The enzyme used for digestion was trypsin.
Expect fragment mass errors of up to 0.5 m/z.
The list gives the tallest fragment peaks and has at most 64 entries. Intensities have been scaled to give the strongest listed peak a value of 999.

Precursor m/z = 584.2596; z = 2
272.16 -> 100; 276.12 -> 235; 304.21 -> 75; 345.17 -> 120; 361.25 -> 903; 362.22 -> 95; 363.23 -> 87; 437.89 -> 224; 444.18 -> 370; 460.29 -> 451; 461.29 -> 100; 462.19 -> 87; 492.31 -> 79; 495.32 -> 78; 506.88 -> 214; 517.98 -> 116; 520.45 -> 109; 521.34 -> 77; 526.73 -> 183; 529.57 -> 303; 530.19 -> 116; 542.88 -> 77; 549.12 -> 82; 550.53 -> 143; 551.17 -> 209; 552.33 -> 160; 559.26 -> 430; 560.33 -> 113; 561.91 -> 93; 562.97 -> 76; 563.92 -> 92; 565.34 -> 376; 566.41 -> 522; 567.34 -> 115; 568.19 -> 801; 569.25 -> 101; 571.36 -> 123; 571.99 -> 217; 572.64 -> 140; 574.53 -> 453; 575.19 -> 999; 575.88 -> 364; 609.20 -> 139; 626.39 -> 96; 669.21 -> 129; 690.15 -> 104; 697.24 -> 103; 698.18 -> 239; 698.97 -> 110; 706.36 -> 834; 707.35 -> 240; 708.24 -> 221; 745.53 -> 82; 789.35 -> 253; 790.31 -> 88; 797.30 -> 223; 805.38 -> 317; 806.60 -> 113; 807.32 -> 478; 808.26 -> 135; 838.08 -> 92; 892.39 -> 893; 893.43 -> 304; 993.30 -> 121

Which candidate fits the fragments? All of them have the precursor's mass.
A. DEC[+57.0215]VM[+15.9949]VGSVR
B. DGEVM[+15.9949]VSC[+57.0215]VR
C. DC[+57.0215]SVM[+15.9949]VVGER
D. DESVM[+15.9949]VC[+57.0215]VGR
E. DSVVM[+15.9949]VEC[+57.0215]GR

C (DC[+57.0215]SVM[+15.9949]VVGER). How many b and y ions does each candidate match? 5 for A, 3 for B, 15 for C, 3 for D and 3 for E.

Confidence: almost certain
Ion assignments: 304.21 y2 +ER, 361.25 y3 +G, 460.29 y4 +V, 559.26 y5 +V, 706.36 y6 +M[+15.9949], 805.38 y7 +V, 892.39 y8 +S, 526.73 y9++ +C[+57.0215], 276.12 b2 +DC[+57.0215], 462.19 b4 +SV, 609.20 b5 +M[+15.9949], 807.32 b7 +VV, 993.30 b9 +GE, 444.18 b4-H2O, 690.15 b6-H2O, 789.35 b7-H2O, 575.19 p-H2O++, 362.22 y3 isotope, 461.29 y4 isotope, 560.33 y5 isotope, 707.35 y6 isotope, 790.31 b7-H2O isotope, 808.26 b7 isotope, 893.43 y8 isotope